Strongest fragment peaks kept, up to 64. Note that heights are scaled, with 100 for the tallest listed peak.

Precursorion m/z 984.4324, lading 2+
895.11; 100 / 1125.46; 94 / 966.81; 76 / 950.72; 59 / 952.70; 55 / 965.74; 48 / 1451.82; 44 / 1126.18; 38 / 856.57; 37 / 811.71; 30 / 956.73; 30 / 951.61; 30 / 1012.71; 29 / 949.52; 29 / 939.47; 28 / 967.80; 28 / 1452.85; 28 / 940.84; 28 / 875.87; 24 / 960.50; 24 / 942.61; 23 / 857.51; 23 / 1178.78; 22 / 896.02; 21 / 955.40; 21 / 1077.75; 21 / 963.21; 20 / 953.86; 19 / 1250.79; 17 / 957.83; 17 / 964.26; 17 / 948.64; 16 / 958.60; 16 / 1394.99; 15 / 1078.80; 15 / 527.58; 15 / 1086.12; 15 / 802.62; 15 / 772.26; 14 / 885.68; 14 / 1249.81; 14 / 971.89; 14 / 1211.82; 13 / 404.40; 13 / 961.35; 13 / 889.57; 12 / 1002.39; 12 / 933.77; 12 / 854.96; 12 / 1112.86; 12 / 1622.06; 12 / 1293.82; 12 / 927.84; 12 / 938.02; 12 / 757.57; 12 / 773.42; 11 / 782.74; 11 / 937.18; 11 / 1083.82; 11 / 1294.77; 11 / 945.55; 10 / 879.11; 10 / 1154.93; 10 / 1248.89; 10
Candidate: W(+31.99)QGLGTDTSDDQQDITR
Probability: 85%
Not ruled out: something unlisted (prob. 15%)
Elemental formula: C79H122N24O35 | Calculated mass: 1966.8504 Da | Error: -0.1 ppm | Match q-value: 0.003 | Measured neutral mass: 1966.850 Da | Order not fixed by the main ion series: W1-Q2, S9-R17
Interpreted peaks: 404.40 = b3, 811.71 = y15²⁺, 875.87 = y16²⁺ or y7, 960.50 = b9-H2O, 961.35 = b9-H2O M+1, 1077.75 = y9, 1078.80 = y9 M+1, 1178.78 = y10, 1293.82 = y11, 1294.77 = y11 M+1, 1394.99 = y12, 1451.82 = y13, 1452.85 = y13 M+1, 1622.06 = y15

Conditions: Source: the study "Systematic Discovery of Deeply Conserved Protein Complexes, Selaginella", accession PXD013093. Organism: Selaginella moellendorffii. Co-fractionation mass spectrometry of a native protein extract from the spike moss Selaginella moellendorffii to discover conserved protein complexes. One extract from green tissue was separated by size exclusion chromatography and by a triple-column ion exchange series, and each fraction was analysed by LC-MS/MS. Sample conditions: run type: fraction series; material: green tissue; extract: native protein extract, size exclusion chromatography; fraction: SEC fraction 12. The digestion used trypsin. The instrument used was Orbitrap Fusion Lumos. Fragments were measured at unit resolution, so match them within 0.5 m/z.